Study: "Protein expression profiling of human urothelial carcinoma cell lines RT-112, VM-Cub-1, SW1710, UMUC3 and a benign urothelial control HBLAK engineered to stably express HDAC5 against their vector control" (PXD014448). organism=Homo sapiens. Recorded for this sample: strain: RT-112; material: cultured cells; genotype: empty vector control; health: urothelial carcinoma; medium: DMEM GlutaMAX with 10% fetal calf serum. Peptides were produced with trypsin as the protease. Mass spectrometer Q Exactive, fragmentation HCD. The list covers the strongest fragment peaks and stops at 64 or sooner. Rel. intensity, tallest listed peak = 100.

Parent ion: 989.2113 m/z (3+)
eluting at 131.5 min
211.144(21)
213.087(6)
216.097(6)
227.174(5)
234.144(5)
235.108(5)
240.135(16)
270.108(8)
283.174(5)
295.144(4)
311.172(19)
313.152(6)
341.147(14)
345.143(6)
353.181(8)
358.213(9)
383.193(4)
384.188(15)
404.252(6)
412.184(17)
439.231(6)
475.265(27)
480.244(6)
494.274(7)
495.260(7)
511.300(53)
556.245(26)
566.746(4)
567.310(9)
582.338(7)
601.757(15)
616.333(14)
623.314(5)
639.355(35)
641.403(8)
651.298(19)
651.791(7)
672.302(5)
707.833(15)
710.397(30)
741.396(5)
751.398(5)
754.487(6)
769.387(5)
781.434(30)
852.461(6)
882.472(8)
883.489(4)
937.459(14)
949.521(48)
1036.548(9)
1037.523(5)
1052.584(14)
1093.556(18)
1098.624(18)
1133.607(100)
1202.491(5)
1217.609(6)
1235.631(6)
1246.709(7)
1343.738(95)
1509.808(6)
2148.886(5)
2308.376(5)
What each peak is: 211.144 int LP; 213.087 int PD; 216.097 int TN; 227.174 int LL; 240.135 int AAP; 270.108 b3; 311.172 int PAAA; 313.152 a4; 341.147 b4; 345.143 int TNE; 353.181 int PSPA; 358.213 int PFL; 384.188 a5; 412.184 b5; 439.231 int PAAAGA; 475.265 y11²⁺; 494.274 y5-NH3; 495.260 int PSPAAA; 511.300 y5; 567.310 y13²⁺; 582.338 y6; 639.355 y7; 641.403 int PFLLGL; 710.397 y8; 741.396 a8; 769.387 b8; 781.434 y9; 852.461 y10; 882.472 b9; 949.521 y11; 1036.548 y12; 1052.584 b11; 1133.607 y13; 1246.709 y14; 1343.738 y15; 1509.808 b15
Possible peptides:
- GPDAAPFLLGLLTNELPLPSPAAAGAPPAAR	0.99
Modifications: none
Chemical formula: C136H217N35O39
Theoretical neutral mass: 2964.6073 Da
Explained intensity: 74%
Bond coverage: 18 of 30
Protein: Iron-sulfur cluster assembly factor IBA57, mitochondrial (IBA57, Q5T440)
Protein positions: 63-93
Measured neutral mass: 2964.612 Da
Residues whose order the peaks leave open: G1-D3, P6-L8, G10-L11, L12-E15, P27-R31